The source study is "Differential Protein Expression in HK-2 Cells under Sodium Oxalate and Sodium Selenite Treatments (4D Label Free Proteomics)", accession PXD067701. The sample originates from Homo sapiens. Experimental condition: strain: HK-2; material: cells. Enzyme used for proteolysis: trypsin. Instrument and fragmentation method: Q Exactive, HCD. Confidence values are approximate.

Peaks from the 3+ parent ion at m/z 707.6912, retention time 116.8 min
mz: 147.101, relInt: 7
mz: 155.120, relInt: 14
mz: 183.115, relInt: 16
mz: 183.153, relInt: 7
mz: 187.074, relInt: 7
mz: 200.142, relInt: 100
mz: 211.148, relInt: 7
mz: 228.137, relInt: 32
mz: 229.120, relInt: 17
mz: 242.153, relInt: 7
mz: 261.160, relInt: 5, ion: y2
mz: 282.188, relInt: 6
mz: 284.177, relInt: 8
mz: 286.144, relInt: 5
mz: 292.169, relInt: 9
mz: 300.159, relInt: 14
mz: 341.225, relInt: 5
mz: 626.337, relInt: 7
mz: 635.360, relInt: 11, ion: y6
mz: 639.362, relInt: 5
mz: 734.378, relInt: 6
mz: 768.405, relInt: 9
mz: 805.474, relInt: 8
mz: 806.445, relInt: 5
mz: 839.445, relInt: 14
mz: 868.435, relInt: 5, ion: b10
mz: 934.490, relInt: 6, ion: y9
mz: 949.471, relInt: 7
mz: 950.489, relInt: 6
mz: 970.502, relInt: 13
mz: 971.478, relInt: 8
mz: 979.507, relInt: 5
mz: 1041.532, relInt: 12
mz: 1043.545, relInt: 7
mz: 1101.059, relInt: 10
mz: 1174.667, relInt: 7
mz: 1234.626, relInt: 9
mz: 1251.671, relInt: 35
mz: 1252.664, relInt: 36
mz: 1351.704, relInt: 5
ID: IGMGNIGPAGMGMEGIGFGINK
Conf.: 60%
Precursor neutral mass: 2120.052 Da